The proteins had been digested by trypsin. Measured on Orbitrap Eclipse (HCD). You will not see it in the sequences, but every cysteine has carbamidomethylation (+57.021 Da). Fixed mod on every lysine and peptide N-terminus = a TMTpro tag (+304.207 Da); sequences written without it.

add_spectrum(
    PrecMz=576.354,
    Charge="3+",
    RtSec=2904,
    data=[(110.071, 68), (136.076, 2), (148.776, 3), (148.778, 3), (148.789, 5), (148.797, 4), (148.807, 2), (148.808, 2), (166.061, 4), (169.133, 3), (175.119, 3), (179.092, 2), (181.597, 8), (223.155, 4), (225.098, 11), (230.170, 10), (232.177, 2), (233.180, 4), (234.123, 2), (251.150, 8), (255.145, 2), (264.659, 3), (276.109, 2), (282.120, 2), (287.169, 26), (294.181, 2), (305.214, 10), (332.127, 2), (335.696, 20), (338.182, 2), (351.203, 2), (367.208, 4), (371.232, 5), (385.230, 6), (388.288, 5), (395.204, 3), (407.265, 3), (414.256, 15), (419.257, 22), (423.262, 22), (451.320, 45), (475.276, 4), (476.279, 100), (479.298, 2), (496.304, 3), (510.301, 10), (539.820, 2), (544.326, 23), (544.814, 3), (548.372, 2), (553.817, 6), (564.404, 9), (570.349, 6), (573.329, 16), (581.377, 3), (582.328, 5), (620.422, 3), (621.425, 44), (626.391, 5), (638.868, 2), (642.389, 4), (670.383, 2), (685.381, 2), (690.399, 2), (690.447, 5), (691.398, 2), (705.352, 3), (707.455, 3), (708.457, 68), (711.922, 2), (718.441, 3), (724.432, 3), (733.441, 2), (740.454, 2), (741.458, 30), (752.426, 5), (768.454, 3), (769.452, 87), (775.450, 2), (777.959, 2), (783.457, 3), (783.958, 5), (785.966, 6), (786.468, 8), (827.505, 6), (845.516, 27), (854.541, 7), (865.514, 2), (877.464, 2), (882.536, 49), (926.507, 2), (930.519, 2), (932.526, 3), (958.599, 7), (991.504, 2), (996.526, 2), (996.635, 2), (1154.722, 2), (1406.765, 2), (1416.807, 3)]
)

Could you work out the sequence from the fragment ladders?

With a charge of 3+, the precursor at m/z 576.354 amounts to 1726.040 Da as a neutral molecule.

y ladder (C-terminus first), start = water + proton (19.018):
y1 451.320: +432.302 = K(+304.21)
y2 564.404: +113.084 = L/I
y3 621.425: +57.021 = G
y4 708.457: +87.032 = S
y5 845.516: +137.059 = H
y6 958.599: +113.083 = L/I
y8 1154.722: +196.123 = tentatively P + V, order unknown
What is left from the last y ion to MH+: 572.33 = tentatively H + M, after taking off the terminal +304.21, order unknown

Take a proton (1.007) as the start and read the b series from the N-terminus:
b1 419.257: +418.250 = N with the terminal +304.21
b2 476.279: +57.022 = G
b3 573.329: +97.050 = P
b4 670.383: +97.054 = P
b5 769.452: +99.069 = V
b6 882.536: +113.084 = L/I

The peptide NGPPVIHSGIK is the match, with a theoretical mass of 1726.039 Da. The masses do not tell L from I, so that choice is not read from the ladders.

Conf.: 0.99
Fragment annotation: 451.320 (y1), 564.404 (y2), 621.425 (y3), 708.457 (y4), 845.516 (y5), 423.262 (y5^2+), 958.599 (y6), 1154.722 (y8), 626.391 (y9^2+), 419.257 (b1), 476.279 (b2), 573.329 (b3), 670.383 (b4), 769.452 (b5), 882.536 (b6), 510.301 (b7^2+), 553.817 (b8^2+), 582.328 (b9^2+), 638.868 (b10^2+), 690.447 (y4-18), 827.505 (y5-18), 414.256 (y5-18^2+), 752.426 (b5-17), 865.514 (b6-17), 544.814 (b8-18^2+), 642.389 (a4), 741.458 (a5), 854.541 (a6), 570.349 (precursor-18^3+), 223.155 (int(IH-28)), 225.098 (int(HS)), 251.150 (int(IH)), 282.120 (int(HSG)), 294.181 (int(PPV)), 338.182 (int(IHS)), 351.203 (int(GPPV)), 395.204 (int(IHSG)), 407.265 (int(PPVI)), 544.326 (int(PPVIH)), 110.071 (H immonium), 305.214 (tag ion)